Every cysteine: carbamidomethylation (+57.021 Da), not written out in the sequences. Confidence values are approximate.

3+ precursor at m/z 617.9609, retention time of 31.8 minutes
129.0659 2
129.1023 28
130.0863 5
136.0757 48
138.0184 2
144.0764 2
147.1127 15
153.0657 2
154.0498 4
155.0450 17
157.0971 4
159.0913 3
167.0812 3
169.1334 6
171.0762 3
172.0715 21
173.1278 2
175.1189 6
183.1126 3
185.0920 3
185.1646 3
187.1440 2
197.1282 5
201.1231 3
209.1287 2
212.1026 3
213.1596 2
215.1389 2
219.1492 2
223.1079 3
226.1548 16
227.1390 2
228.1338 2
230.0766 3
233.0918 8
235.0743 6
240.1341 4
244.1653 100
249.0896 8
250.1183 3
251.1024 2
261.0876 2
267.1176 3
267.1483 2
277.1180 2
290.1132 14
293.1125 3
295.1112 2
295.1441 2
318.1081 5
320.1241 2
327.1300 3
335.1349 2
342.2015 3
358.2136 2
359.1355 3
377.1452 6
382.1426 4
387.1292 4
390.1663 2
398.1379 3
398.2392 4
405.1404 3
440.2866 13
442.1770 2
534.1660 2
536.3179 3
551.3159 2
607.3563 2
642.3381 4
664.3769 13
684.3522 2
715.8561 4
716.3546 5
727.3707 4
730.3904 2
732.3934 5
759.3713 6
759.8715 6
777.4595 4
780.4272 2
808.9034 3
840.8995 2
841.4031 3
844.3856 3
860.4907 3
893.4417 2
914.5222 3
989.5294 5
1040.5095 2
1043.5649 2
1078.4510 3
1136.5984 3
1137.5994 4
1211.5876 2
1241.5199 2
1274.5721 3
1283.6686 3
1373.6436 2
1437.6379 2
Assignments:
ion	m/z
y1 +K	147.1127
y2 +P	244.1653
y4 +PV	440.2866
y6 +YE	732.3934
y7 +K	860.4907
y8 +E	989.5294
y9 +F	1136.5984
y10 +F	1283.6686
y10 2+	642.3381
y11 2+ +M[+15.9949]	715.8561
y12 2+ +S	759.3713
y13 2+ +Y	840.8995
b2 +GN	172.0715
b3 +Y	335.1349
y1-H2O	129.1023
y1-NH3	130.0863
y2-H2O	226.1548
y2-NH3	227.1390
y5-H2O	551.3159
y12-CH4SO 2+	727.3707
y13-CH4SO 2+	808.9034
b2-NH3	155.0450
b3-NH3	318.1081
b4-NH3	405.1404
a2	144.0764
int(PV-CO)	169.1334
int(PV)	197.1282
int(YS-CO)	223.1079
int(YS-H2O)	233.0918
int(SM[+15.9949])	235.0743
int(YS)	251.1024
int(M[+15.9949]F-CO)	267.1176
int(FF-CO)	267.1483
int(FE)	277.1180
int(YE)	293.1125
int(M[+15.9949]F)	295.1112
int(FF)	295.1441
int(SM[+15.9949]F)	382.1426
int(YEP)	390.1663
int(YSM[+15.9949])	398.1379
int(M[+15.9949]FF)	442.1770
immonium Y	136.0757
y11 2+ isotope	716.3546
y12 2+ isotope	759.8715
y13 2+ isotope	841.4031
y9 isotope	1137.5994
Candidate peptides: {"GNYSM[+15.9949]FFEKYEPVPK": 0.99}
Modifications: oxidation on M5 | Molecular formula: C87H122N18O25S | Theoretical neutral mass: 1850.8549 Da | Precursor error: +3.2 ppm | Bond coverage: 11 of 14

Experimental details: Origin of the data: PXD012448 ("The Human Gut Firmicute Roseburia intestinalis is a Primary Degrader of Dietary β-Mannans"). The origin of the sample is Roseburia intestinalis L1-82. Mid-exponential cultures; bead-beating lysis, TCA precipitation, SDS-PAGE cut into five slices, in-gel tryptic digestion, C18 ZipTip desalting; nanoLC-MS/MS on Q Exactive; MaxQuant label-free quantification. Conditions of this sample: strain: L1-82; genome: PRJNA30005; medium: YCFA with 0.5% glucose; time: mid-exponential phase. Digested with trypsin. The measurements used Q Exactive as the mass spectrometer and HCD for fragmentation.